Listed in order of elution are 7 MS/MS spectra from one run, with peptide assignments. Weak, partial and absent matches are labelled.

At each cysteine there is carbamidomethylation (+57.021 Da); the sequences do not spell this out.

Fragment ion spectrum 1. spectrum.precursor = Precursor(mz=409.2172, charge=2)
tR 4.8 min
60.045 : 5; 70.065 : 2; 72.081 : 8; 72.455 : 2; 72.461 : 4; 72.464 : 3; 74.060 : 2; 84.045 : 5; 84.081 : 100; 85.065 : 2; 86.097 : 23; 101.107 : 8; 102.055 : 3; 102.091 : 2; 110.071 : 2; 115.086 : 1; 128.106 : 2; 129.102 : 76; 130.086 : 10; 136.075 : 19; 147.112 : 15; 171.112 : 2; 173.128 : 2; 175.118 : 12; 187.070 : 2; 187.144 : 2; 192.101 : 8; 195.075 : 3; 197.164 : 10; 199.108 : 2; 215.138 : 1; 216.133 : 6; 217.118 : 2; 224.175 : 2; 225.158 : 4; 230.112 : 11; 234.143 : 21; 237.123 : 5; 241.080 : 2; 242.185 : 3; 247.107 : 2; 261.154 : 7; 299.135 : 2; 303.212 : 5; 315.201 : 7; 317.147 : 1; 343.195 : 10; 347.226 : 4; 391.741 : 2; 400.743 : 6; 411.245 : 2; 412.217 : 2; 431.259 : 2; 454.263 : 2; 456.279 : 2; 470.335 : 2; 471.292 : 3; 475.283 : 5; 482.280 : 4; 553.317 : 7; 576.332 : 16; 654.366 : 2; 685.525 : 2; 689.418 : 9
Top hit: YTAAVHR
Chance of being right: 90%
PTMs: none
Fragment annotation:
60.045 : 5 "unknown"; 70.065 : 2 "unknown"; 72.081 : 8 "V immonium"; 72.455 : 2 "unknown"; 72.461 : 4 "unknown"; 72.464 : 3 "unknown"; 74.060 : 2 "T immonium"; 84.045 : 5 "unknown"; 84.081 : 100 "unknown"; 85.065 : 2 "unknown"; 86.097 : 23 "unknown"; 101.107 : 8 "unknown"; 102.055 : 3 "unknown"; 102.091 : 2 "unknown"; 110.071 : 2 "H immonium"; 115.086 : 1 "unknown"; 128.106 : 2 "unknown"; 129.102 : 76 "unknown"; 130.086 : 10 "unknown"; 136.075 : 19 "Y immonium"; 147.112 : 15 "unknown"; 171.112 : 2 "unknown"; 173.128 : 2 "unknown"; 175.118 : 12 "y1"; 187.070 : 2 "unknown"; 187.144 : 2 "unknown"; 192.101 : 8 "unknown"; 195.075 : 3 "unknown"; 197.164 : 10 "unknown"; 199.108 : 2 "unknown"; 215.138 : 1 "unknown"; 216.133 : 6 "unknown"; 217.118 : 2 "unknown"; 224.175 : 2 "unknown"; 225.158 : 4 "unknown"; 230.112 : 11 "unknown"; 234.143 : 21 "unknown"; 237.123 : 5 "a2"; 241.080 : 2 "unknown"; 242.185 : 3 "unknown"; 247.107 : 2 "b2-H2O"; 261.154 : 7 "unknown"; 299.135 : 2 "unknown"; 303.212 : 5 "unknown"; 315.201 : 7 "unknown"; 317.147 : 1 "unknown"; 343.195 : 10 "unknown"; 347.226 : 4 "unknown"; 391.741 : 2 "unknown"; 400.743 : 6 "unknown"; 411.245 : 2 "y3"; 412.217 : 2 "unknown"; 431.259 : 2 "unknown"; 454.263 : 2 "unknown"; 456.279 : 2 "unknown"; 470.335 : 2 "unknown"; 471.292 : 3 "unknown"; 475.283 : 5 "unknown"; 482.280 : 4 "y4"; 553.317 : 7 "y5"; 576.332 : 16 "unknown"; 654.366 : 2 "y6"; 685.525 : 2 "unknown"; 689.418 : 9 "unknown"

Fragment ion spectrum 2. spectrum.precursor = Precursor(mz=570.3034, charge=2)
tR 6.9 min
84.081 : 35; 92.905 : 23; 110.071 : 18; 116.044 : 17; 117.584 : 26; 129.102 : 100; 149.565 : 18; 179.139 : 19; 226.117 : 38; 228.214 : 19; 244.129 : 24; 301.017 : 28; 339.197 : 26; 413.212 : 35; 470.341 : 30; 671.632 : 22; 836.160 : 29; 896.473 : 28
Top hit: DKIQEIHEK
Chance of being right: 90%
PTMs: none
Fragment annotation:
84.081 : 35 "K-NH3 immonium"; 92.905 : 23 "unknown"; 110.071 : 18 "H immonium"; 116.044 : 17 "unknown"; 117.584 : 26 "unknown"; 129.102 : 100 "y1-H2O"; 149.565 : 18 "unknown"; 179.139 : 19 "unknown"; 226.117 : 38 "b2-H2O"; 228.214 : 19 "unknown"; 244.129 : 24 "b2"; 301.017 : 28 "unknown"; 339.197 : 26 "b3-H2O"; 413.212 : 35 "y3"; 470.341 : 30 "unknown"; 671.632 : 22 "unknown"; 836.160 : 29 "unknown"; 896.473 : 28 "y7"

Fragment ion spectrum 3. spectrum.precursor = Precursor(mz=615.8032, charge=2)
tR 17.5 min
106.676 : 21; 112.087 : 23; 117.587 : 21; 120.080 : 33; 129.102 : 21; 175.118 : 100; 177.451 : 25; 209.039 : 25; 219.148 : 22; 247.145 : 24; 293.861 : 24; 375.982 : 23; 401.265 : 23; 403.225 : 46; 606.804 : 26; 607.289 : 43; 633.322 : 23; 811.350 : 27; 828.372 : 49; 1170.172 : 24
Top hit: REELANDVER
Chance of being right: 60%
Fragment annotation:
106.676 : 21 "unknown"; 112.087 : 23 "R-NH3 immonium"; 117.587 : 21 "unknown"; 120.080 : 33 "unknown"; 129.102 : 21 "unknown"; 175.118 : 100 "y1"; 177.451 : 25 "unknown"; 209.039 : 25 "unknown"; 219.148 : 22 "unknown"; 247.145 : 24 "unknown"; 293.861 : 24 "unknown"; 375.982 : 23 "unknown"; 401.265 : 23 "unknown"; 403.225 : 46 "y3"; 606.804 : 26 "precursor-H2O^2"; 607.289 : 43 "precursor-NH3^2"; 633.322 : 23 "unknown"; 811.350 : 27 "b7-NH3"; 828.372 : 49 "b7"; 1170.172 : 24 "unknown"

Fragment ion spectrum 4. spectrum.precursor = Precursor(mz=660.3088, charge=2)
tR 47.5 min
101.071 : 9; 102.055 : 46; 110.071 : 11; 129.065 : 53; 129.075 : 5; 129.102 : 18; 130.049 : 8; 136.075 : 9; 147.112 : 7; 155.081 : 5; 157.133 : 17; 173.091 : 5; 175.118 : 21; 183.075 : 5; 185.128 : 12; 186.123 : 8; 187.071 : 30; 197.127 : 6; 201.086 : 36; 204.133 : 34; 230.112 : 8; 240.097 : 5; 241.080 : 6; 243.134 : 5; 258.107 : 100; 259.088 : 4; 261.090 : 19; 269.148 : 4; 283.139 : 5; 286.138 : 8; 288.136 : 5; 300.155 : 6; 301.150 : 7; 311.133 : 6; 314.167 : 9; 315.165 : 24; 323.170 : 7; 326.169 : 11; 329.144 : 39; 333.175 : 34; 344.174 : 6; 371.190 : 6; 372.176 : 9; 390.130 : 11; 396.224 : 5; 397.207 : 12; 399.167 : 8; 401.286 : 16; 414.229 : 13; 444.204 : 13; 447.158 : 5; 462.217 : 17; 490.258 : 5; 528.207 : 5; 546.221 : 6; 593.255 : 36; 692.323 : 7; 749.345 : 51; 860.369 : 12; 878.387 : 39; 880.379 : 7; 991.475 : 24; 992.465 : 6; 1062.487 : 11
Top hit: AGEALEGVMEEGK
Chance of being right: 99%
PTMs: none
Fragment annotation:
101.071 : 9 "a2"; 102.055 : 46 "E immonium"; 110.071 : 11 "unknown"; 129.065 : 53 "b2"; 129.075 : 5 "unknown"; 129.102 : 18 "y1-H2O"; 130.049 : 8 "unknown"; 136.075 : 9 "unknown"; 147.112 : 7 "y1"; 155.081 : 5 "unknown"; 157.133 : 17 "AL-CO internal"; 173.091 : 5 "EA-CO internal"; 175.118 : 21 "unknown"; 183.075 : 5 "EA-H2O internal"; 185.128 : 12 "AL internal"; 186.123 : 8 "y2-H2O"; 187.071 : 30 "GE internal"; 197.127 : 6 "unknown"; 201.086 : 36 "EA internal"; 204.133 : 34 "y2"; 230.112 : 8 "a3"; 240.097 : 5 "b3-H2O"; 241.080 : 6 "unknown"; 243.134 : 5 "LE internal"; 258.107 : 100 "b3"; 259.088 : 4 "unknown"; 261.090 : 19 "ME internal"; 269.148 : 4 "unknown"; 283.139 : 5 "unknown"; 286.138 : 8 "EGV internal"; 288.136 : 5 "GVM internal"; 300.155 : 6 "LEG internal"; 301.150 : 7 "a4"; 311.133 : 6 "b4-H2O"; 314.167 : 9 "EAL internal"; 315.165 : 24 "y3-H2O"; 323.170 : 7 "unknown"; 326.169 : 11 "unknown"; 329.144 : 39 "b4"; 333.175 : 34 "y3"; 344.174 : 6 "unknown"; 371.190 : 6 "GEAL internal"; 372.176 : 9 "unknown"; 390.130 : 11 "MEE internal"; 396.224 : 5 "unknown"; 397.207 : 12 "unknown"; 399.167 : 8 "unknown"; 401.286 : 16 "unknown"; 414.229 : 13 "unknown"; 444.204 : 13 "y4-H2O"; 447.158 : 5 "unknown"; 462.217 : 17 "y4"; 490.258 : 5 "unknown"; 528.207 : 5 "unknown"; 546.221 : 6 "unknown"; 593.255 : 36 "y5"; 692.323 : 7 "y6"; 749.345 : 51 "y7"; 860.369 : 12 "y8-H2O"; 878.387 : 39 "y8"; 880.379 : 7 "unknown"; 991.475 : 24 "y9"; 992.465 : 6 "unknown"; 1062.487 : 11 "unknown"

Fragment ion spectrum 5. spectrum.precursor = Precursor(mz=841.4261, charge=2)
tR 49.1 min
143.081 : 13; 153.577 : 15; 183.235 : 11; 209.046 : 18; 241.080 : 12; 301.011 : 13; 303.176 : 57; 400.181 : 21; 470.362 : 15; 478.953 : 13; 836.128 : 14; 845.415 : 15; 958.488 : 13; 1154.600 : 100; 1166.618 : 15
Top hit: AAQEQPVLNVVDDQR
Chance of being right: 90%
PTMs: none
Fragment annotation:
143.081 : 13 "b2"; 153.577 : 15 "unknown"; 183.235 : 11 "unknown"; 209.046 : 18 "unknown"; 241.080 : 12 "unknown"; 301.011 : 13 "unknown"; 303.176 : 57 "y2"; 400.181 : 21 "b4"; 470.362 : 15 "unknown"; 478.953 : 13 "unknown"; 836.128 : 14 "unknown"; 845.415 : 15 "y7"; 958.488 : 13 "y8"; 1154.600 : 100 "y10"; 1166.618 : 15 "unknown"

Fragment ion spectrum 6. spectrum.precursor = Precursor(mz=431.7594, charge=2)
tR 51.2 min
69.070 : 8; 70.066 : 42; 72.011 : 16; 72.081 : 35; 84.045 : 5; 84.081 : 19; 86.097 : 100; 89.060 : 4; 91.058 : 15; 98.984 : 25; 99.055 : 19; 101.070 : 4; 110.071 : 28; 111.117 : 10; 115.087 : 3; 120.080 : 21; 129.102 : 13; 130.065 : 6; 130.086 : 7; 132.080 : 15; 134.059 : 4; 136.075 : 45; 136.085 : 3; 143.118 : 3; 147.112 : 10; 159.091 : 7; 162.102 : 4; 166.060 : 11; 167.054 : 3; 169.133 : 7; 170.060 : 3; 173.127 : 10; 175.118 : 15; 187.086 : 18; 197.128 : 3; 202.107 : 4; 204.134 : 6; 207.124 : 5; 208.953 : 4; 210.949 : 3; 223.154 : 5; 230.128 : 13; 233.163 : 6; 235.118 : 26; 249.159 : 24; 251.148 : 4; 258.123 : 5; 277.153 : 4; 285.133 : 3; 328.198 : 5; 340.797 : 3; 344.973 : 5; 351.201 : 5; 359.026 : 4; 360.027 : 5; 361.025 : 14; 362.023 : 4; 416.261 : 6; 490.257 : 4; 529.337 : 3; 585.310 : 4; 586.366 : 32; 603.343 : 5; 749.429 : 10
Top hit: IYGLAGLR
Chance of being right: 99%
PTMs: none
Fragment annotation:
69.070 : 8 "unknown"; 70.066 : 42 "unknown"; 72.011 : 16 "unknown"; 72.081 : 35 "unknown"; 84.045 : 5 "unknown"; 84.081 : 19 "unknown"; 86.097 : 100 "L/I immonium"; 89.060 : 4 "unknown"; 91.058 : 15 "unknown"; 98.984 : 25 "unknown"; 99.055 : 19 "unknown"; 101.070 : 4 "unknown"; 110.071 : 28 "unknown"; 111.117 : 10 "unknown"; 115.087 : 3 "unknown"; 120.080 : 21 "unknown"; 129.102 : 13 "unknown"; 130.065 : 6 "unknown"; 130.086 : 7 "unknown"; 132.080 : 15 "unknown"; 134.059 : 4 "unknown"; 136.075 : 45 "Y immonium"; 136.085 : 3 "unknown"; 143.118 : 3 "unknown"; 147.112 : 10 "unknown"; 159.091 : 7 "unknown"; 162.102 : 4 "unknown"; 166.060 : 11 "unknown"; 167.054 : 3 "unknown"; 169.133 : 7 "unknown"; 170.060 : 3 "unknown"; 173.127 : 10 "unknown"; 175.118 : 15 "y1"; 187.086 : 18 "unknown"; 197.128 : 3 "unknown"; 202.107 : 4 "unknown"; 204.134 : 6 "unknown"; 207.124 : 5 "unknown"; 208.953 : 4 "unknown"; 210.949 : 3 "unknown"; 223.154 : 5 "unknown"; 230.128 : 13 "unknown"; 233.163 : 6 "unknown"; 235.118 : 26 "unknown"; 249.159 : 24 "a2"; 251.148 : 4 "unknown"; 258.123 : 5 "unknown"; 277.153 : 4 "b2"; 285.133 : 3 "unknown"; 328.198 : 5 "y3-NH3"; 340.797 : 3 "unknown"; 344.973 : 5 "unknown"; 351.201 : 5 "unknown"; 359.026 : 4 "unknown"; 360.027 : 5 "unknown"; 361.025 : 14 "unknown"; 362.023 : 4 "unknown"; 416.261 : 6 "y4"; 490.257 : 4 "unknown"; 529.337 : 3 "y5"; 585.310 : 4 "unknown"; 586.366 : 32 "y6"; 603.343 : 5 "unknown"; 749.429 : 10 "y7"

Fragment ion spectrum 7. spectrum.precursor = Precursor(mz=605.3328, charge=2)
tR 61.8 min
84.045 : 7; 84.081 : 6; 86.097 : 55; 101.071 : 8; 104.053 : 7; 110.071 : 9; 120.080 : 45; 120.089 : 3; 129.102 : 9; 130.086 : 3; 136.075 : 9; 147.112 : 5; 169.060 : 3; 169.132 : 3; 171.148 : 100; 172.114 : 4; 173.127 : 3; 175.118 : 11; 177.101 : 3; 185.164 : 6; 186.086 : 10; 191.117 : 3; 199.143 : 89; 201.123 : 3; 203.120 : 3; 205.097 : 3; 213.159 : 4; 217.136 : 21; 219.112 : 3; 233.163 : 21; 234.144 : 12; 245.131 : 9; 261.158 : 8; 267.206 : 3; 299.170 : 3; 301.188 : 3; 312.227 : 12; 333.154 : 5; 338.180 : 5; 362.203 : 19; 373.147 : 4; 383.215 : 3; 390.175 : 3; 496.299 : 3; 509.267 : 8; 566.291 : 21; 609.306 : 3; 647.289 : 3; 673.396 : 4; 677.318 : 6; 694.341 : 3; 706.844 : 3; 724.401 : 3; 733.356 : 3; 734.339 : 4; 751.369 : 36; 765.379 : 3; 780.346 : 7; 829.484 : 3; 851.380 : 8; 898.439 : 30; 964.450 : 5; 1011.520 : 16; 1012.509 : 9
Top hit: VVLFGQGFGASK
Chance of being right: 99%
PTMs: none
Fragment annotation:
84.045 : 7 "Q-NH3 immonium"; 84.081 : 6 "K-NH3 immonium"; 86.097 : 55 "L/I immonium"; 101.071 : 8 "Q immonium"; 104.053 : 7 "unknown"; 110.071 : 9 "unknown"; 120.080 : 45 "F immonium"; 120.089 : 3 "unknown"; 129.102 : 9 "y1-H2O"; 130.086 : 3 "y1-NH3"; 136.075 : 9 "unknown"; 147.112 : 5 "y1"; 169.060 : 3 "unknown"; 169.132 : 3 "unknown"; 171.148 : 100 "a2"; 172.114 : 4 "unknown"; 173.127 : 3 "unknown"; 175.118 : 11 "unknown"; 177.101 : 3 "FG-CO internal"; 185.164 : 6 "VL-CO internal"; 186.086 : 10 "GQ internal"; 191.117 : 3 "unknown"; 199.143 : 89 "b2"; 201.123 : 3 "unknown"; 203.120 : 3 "unknown"; 205.097 : 3 "FG internal"; 213.159 : 4 "VL internal"; 217.136 : 21 "unknown"; 219.112 : 3 "unknown"; 233.163 : 21 "LF-CO internal"; 234.144 : 12 "y2"; 245.131 : 9 "unknown"; 261.158 : 8 "LF internal"; 267.206 : 3 "unknown"; 299.170 : 3 "unknown"; 301.188 : 3 "unknown"; 312.227 : 12 "b3"; 333.154 : 5 "FGQ internal"; 338.180 : 5 "unknown"; 362.203 : 19 "y4"; 373.147 : 4 "unknown"; 383.215 : 3 "unknown"; 390.175 : 3 "FGQG internal"; 496.299 : 3 "unknown"; 509.267 : 8 "y5"; 566.291 : 21 "y6"; 609.306 : 3 "unknown"; 647.289 : 3 "unknown"; 673.396 : 4 "unknown"; 677.318 : 6 "y7-NH3"; 694.341 : 3 "unknown"; 706.844 : 3 "unknown"; 724.401 : 3 "unknown"; 733.356 : 3 "y8-H2O"; 734.339 : 4 "y8-NH3"; 751.369 : 36 "y8"; 765.379 : 3 "unknown"; 780.346 : 7 "unknown"; 829.484 : 3 "unknown"; 851.380 : 8 "unknown"; 898.439 : 30 "y9"; 964.450 : 5 "unknown"; 1011.520 : 16 "y10"; 1012.509 : 9 "unknown"

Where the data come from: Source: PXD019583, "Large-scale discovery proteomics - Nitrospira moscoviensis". In terms of species, the sample is from Nitrospira moscoviensis. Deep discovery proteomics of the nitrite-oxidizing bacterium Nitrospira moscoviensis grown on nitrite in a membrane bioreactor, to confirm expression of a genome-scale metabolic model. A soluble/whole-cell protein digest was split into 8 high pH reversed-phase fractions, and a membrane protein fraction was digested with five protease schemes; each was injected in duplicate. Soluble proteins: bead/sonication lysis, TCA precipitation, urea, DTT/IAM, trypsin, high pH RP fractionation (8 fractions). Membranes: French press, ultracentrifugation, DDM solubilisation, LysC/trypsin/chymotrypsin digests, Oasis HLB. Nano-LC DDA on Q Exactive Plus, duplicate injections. Sample details: run type: fraction series; strain: M-1; genome: NZ_CP011801.1; material: cells; medium: NOB mineral salts medium with nitrite; setting: membrane bioreactor, steady state; extract: soluble protein fraction, high pH reversed-phase fractionated; fraction: high pH fraction 8. Digestion enzyme: trypsin.